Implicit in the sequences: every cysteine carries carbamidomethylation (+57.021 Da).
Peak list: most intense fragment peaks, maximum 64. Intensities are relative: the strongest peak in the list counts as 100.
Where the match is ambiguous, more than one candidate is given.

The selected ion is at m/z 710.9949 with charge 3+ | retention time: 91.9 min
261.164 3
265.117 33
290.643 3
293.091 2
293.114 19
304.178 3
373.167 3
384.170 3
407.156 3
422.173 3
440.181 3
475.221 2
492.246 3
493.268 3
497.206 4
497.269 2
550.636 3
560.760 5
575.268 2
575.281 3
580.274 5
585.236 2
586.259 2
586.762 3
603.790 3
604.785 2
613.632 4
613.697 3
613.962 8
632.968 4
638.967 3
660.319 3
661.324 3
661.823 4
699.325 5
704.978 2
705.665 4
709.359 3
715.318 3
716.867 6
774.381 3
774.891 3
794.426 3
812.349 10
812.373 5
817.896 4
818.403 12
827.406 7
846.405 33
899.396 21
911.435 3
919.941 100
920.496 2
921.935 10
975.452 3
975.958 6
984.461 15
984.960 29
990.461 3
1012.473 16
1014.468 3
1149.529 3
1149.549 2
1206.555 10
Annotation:
m/z 919.941: y(16)++
m/z 265.117: a(2)+
m/z 846.405: y(15)++
m/z 984.960: y(17)++ isotope
m/z 293.114: b(2)+
m/z 984.461: y(17)++
m/z 613.962: y(16)+++ isotope
m/z 975.958: y(17)-NH3++
m/z 580.274: y(4)+
m/z 497.206: b(4)+
m/z 817.896: y(14)++
m/z 613.632: y(16)+++
m/z 911.435: y(16)-NH3++
m/z 422.173: b(3)-H2O+
m/z 440.181: b(3)+
m/z 975.452: y(17)-H2O++
m/z 290.643: y(4)++
m/z 774.381: y(13)++
Candidate: YEFGSELLGHLSSMFEER, fairly confident
Modified residues: none
Chemical formula: C95H139N23O31S
Calculated monoisotopic mass: 2129.9728 Da
Matched intensity: 57%
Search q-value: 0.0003

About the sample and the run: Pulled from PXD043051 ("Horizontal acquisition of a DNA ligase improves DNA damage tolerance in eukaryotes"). Species sampled: Adineta vaga. Sample conditions: material: whole animal soluble protein extract. The enzyme used for digestion was trypsin. Which instrument? timsTOF Pro.